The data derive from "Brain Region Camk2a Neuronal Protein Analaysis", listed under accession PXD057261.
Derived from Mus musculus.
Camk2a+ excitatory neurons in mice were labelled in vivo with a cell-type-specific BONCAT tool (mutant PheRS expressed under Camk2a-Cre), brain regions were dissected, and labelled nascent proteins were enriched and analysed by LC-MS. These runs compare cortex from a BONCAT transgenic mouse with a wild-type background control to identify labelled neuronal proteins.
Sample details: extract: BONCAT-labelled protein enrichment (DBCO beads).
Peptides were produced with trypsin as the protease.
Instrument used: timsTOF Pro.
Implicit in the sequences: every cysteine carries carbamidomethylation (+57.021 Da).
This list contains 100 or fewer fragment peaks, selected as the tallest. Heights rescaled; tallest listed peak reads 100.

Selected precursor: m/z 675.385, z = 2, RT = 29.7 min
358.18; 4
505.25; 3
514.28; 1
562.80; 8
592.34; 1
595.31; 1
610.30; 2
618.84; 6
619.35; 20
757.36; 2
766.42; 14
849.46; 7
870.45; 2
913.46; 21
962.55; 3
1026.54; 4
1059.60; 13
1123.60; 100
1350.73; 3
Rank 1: ILPIM[Oxidation]FPALYR [99%]
Calculated monoisotopic mass: 1348.7577 Da; Explained intensity: 90%; Bonds covered: 6 of 10; Protein: Serine/threonine-protein phosphatase 2A 56 kDa regulatory subunit (Ppp2r5d, Q7TNL5); Location: 435-445; Measured neutral mass: 1348.755 Da
Peak identities: 619.35 y5 | 766.42 y6 | 913.46 y7 | 1026.54 y8 | 1123.60 y9 | 618.84 y10++ | 849.46 y7-CH4SO | 962.55 y8-CH4SO | 1059.60 y9-CH4SO | 358.18 PIM[Oxidation] internal | 505.25 PIM[Oxidation]F internal